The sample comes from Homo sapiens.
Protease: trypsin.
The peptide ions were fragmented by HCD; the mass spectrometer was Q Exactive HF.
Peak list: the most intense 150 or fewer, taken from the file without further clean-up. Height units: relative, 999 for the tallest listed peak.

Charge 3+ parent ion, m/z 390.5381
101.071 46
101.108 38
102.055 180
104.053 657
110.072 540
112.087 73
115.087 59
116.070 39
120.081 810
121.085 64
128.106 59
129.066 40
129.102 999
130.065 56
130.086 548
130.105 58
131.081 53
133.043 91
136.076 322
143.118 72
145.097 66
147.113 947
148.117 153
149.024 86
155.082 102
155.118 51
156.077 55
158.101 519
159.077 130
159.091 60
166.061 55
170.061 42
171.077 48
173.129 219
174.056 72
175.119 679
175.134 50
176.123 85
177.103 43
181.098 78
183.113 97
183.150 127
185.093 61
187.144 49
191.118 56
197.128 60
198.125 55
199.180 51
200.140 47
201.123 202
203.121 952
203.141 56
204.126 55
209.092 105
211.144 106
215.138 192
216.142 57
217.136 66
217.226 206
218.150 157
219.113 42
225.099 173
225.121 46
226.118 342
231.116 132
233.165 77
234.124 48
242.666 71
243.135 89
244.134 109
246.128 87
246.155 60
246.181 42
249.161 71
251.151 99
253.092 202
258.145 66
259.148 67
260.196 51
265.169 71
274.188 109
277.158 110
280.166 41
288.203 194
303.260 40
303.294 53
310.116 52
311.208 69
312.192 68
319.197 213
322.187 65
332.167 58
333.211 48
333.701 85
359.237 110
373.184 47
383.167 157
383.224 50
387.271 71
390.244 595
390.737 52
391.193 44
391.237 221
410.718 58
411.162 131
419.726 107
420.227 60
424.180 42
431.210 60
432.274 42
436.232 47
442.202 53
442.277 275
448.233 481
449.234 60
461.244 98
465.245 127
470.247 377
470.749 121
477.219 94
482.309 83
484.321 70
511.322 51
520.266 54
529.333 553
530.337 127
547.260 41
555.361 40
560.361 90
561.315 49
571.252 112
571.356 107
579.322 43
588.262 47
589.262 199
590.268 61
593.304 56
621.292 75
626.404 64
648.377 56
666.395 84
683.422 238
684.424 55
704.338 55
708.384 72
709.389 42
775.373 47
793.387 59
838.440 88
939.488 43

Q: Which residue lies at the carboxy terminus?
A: Lysine [K].

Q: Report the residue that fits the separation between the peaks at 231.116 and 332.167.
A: It works out to 101.051, which fits threonine (T) (residue mass 101.048).

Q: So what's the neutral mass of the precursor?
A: Subtract 1.00728 from the m/z and multiply the result by 3: 1168.592 Da.

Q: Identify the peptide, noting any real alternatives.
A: MVTGDHPITAK
Est. probability: 0.99
Could also be: none

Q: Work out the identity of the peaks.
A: 129.102 is y1-H2O; 203.121 is a2; 147.113 is y1; 104.053 is immonium M; 529.333 is y5; 130.086 is y1-NH3; 110.072 is immonium H; 470.247 is y9^2+; 319.197 is y3; 201.123 is y2-NH3; 218.150 is y2; 148.117 is y1 iso1; 231.116 is b2; 411.162 is int. TGDH; 530.337 is y5 iso1; 470.749 is y9^2+ iso1; 419.726 is y8^2+; 461.244 is y9-H2O^2+; 838.440 is y8; 333.701 is y6^2+; 666.395 is y6; 265.169 is y5^2+; 312.192 is int. PIT; 258.145 is int. VTG; 420.227 is y8^2+ iso1; 130.105 is y1-H2O iso1; 410.718 is y8-H2O^2+; 332.167 is b3; 648.377 is y6-H2O; 204.126 is a2 iso1; 310.116 is int. GDH; 511.322 is y5-H2O; 200.140 is y2-H2O; 939.488 is y9; 101.108 is immonium K

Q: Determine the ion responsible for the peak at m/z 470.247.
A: The peak at m/z 470.247 is the ion y9^2+, which here means the last 9 residues (TGDHPITAK), charge 2+.

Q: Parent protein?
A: Sodium/potassium-transporting ATPase subunit alpha-1 (ATP1A1, P05023), residues 615 to 625 (shared; other genes: 5).

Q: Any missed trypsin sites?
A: Missed cleavages: none.